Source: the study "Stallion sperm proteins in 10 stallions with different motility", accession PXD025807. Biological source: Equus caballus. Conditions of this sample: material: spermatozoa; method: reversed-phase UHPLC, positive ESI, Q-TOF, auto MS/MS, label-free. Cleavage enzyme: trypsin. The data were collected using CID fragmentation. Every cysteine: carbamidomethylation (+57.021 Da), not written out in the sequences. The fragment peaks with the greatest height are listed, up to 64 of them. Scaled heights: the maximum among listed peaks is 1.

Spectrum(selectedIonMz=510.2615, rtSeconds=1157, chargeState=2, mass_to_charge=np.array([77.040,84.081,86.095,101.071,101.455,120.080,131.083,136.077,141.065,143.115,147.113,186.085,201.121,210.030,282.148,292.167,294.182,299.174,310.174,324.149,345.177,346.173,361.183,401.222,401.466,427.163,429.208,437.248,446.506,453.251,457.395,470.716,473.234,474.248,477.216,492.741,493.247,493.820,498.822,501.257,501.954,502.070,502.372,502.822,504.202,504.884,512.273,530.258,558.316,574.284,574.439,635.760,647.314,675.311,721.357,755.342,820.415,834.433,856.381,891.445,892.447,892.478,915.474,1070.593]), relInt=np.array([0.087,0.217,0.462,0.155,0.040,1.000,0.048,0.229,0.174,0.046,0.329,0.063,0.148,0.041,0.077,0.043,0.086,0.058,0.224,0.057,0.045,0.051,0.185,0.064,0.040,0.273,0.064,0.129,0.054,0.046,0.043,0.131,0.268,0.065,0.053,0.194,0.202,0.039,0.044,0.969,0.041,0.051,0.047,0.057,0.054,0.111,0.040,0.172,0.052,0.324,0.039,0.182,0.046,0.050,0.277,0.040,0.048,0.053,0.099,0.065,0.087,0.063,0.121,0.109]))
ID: QGLFTYYK
Conf.: near certain, 99%
Alternative assignments: nothing close
Cleavages seen: 7 of 7 | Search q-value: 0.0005 | Protein match: Metalloproteinase inhibitor 2 (A0A3Q2H3B8) | Organism: Equus caballus
What each peak is:
84.081: imm(K-NH3)
86.095: imm(L/I)
101.071: a1
120.080: imm(F)
136.077: imm(Y)
147.113: y1
186.085: b2
282.148: b3-NH3
299.174: b3
310.174: y2
361.183: y5++
429.208: b4-NH3
473.234: y3
501.257: p-H2O++
530.258: b5-NH3
574.284: y4
721.357: y5
834.433: y6
856.381: b7-NH3
891.445: y7